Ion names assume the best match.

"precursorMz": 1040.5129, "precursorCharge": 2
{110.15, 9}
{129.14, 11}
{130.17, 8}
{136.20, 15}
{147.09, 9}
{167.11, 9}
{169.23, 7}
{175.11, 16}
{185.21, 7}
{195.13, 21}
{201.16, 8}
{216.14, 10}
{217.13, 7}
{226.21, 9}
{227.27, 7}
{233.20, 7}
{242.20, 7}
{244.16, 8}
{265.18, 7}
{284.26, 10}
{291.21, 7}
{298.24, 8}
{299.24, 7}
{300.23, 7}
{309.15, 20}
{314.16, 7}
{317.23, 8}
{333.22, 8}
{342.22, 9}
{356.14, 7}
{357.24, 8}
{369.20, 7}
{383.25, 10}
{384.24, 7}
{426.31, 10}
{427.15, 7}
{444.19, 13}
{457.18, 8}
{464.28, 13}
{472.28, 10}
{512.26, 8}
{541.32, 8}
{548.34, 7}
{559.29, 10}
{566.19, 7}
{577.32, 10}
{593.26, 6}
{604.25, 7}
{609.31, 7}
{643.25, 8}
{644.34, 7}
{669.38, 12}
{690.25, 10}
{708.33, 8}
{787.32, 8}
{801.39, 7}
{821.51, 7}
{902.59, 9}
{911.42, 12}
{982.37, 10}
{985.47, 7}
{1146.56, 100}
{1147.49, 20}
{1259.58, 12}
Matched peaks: y1 +K (147.09) | y3 +AD (333.22) | y4 +M (464.28) | y5 +L (577.32) | y8 +GNY (911.42) | y9 +A (982.37) | y10 2+ +L (548.34) | b2 +GH (195.13) | b3 +N (309.15) | b4 +Y (472.28) | b5 +S (559.29) | b7 +LE (801.39) | b9 +AL (985.47) | y1-H2O (129.14) | y2-H2O (244.16) | b3-H2O (291.21) | b5-H2O (541.32) | a2 (167.11) | a4 (444.19) | H immonium (110.15) | Y immonium (136.20)
ID: GHNYSLEALLAGNYLMADK (confidence 0.99)
Mods: none
Molecular formula: C92H142N24O29S
Bond coverage: 12 of 18

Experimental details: Recorded for this sample: organism: Salmonella enterica serovar Typhimurium; material: cells; medium: M9CA medium with glucose. The digest was prepared with trypsin. MS/MS acquired on Orbitrap Fusion Lumos. Fragment m/z values are accurate only to about 0.5.